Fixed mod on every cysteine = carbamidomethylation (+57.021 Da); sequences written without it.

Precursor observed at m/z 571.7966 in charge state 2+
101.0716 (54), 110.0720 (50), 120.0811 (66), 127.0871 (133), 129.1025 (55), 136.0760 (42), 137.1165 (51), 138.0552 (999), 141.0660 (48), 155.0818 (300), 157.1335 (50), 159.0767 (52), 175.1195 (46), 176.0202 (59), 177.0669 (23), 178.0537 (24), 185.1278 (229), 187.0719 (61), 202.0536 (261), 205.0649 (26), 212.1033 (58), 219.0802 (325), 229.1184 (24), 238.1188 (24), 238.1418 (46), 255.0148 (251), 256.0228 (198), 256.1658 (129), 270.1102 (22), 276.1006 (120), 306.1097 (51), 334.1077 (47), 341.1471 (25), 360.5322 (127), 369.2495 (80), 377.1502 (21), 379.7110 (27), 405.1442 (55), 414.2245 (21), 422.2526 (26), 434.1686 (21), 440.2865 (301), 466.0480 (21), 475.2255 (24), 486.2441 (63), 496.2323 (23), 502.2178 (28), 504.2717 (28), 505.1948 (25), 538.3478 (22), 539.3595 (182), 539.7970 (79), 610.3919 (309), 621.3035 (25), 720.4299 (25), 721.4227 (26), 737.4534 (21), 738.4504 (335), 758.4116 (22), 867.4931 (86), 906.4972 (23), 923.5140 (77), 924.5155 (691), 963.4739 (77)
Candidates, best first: {"AM(+15.99)GEQAVALAR(+10.01)": "firm"}
Mods: oxidation on M2 and a heavy SILAC label on R11
Molecular formula: C40[13C]6H81N11[15N]4O16S
Calculated mass: 1141.5789 Da
Precursor error: -0.2 ppm
Share of listed intensity explained: 53%
From protein: Propionyl-CoA carboxylase alpha chain, mitochondrial (PCCA, P05165)
Position in protein: 315-325
Precursor neutral mass: 1141.579 Da
Residues the ladder does not order: A1-M2
Assignments: 101.0716 [immonium Q] | 155.0818 [b2-CH4SO] | 159.0767 [GE-CO internal] | 185.1278 [y1] | 187.0719 [GE internal] | 205.0649 [M(+15.99)G internal] | 212.1033 [b3-CH4SO] | 219.0802 [b2] | 256.1658 [y2] | 276.1006 [b3] | 334.1077 [M(+15.99)GE internal] | 341.1471 [b4-CH4SO] | 369.2495 [y3] | 377.1502 [a4] | 405.1442 [b4] | 440.2865 [y4] | 539.3595 [y5] | 539.7970 [parent-CH4SO++] | 610.3919 [y6] | 721.4227 [y7-NH3] | 738.4504 [y7] | 867.4931 [y8] | 906.4972 [y9-H2O] | 924.5155 [y9]

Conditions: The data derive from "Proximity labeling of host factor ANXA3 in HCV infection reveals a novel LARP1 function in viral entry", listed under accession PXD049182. Protease: trypsin. Acquisition: HCD on Q Exactive.